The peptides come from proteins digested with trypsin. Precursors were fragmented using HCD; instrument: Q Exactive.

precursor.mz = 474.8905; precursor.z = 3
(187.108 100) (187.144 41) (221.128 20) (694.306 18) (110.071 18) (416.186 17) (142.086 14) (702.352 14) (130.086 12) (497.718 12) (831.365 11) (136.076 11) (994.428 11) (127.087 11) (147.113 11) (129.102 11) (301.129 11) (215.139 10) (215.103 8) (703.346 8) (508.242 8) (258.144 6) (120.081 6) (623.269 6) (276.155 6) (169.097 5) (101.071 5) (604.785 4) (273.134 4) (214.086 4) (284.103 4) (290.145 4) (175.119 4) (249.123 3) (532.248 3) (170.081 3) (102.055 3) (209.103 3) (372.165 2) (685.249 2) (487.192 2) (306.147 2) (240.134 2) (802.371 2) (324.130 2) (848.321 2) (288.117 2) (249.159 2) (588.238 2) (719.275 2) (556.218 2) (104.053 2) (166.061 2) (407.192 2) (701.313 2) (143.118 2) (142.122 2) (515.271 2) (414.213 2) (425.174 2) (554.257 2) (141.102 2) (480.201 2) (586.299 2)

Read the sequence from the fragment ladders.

With a charge of 3+, the precursor at m/z 474.8905 amounts to 1421.650 Da as a neutral molecule.

y ladder as read from the C-terminus, with water plus a proton (19.018) as the base:
y1 147.113: +128.095 = K
y2 276.155: +129.042 = E
y3 407.192: +131.037 = M
y4 508.242: +101.050 = T
y5 623.269: +115.027 = D
y6 694.306: +71.037 = A
y7 831.365: +137.059 = H
y8 994.428: +163.063 = Y
Gap between the last y ion and the whole peptide (MH+): 428.23 = an unassigned stretch

These steps get as far as [428.23 Da]YHADTMEK, leaving the gaps open.

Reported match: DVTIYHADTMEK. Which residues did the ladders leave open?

DVTI weighs 428.227, for the gap of 428.23.
Whole peptide: calculated 1421.650 Da, measured 1421.650.

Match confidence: confident
Marked peaks:
187.11  a_2
187.14  int TI-CO
694.31  y_6
110.07  imm H
416.19  y_7^2
130.09  y_1-NH3
497.72  y_8^2
831.37  y_7
136.08  imm Y
994.43  y_8
147.11  y_1
129.10  y_1-H2O
301.13  int YH
215.14  int TI
215.10  b_2
508.24  y_4
258.14  y_2-H2O
623.27  y_5
276.16  y_2
604.79  y_10^2
273.13  int YH-CO
102.06  imm E
209.10  int HA
372.17  int YHA
487.19  int YHAD
324.13  int HAD
288.12  int ADT
104.05  imm M
407.19  y_3
414.21  int IYH
425.17  int HADT
554.26  y_9^2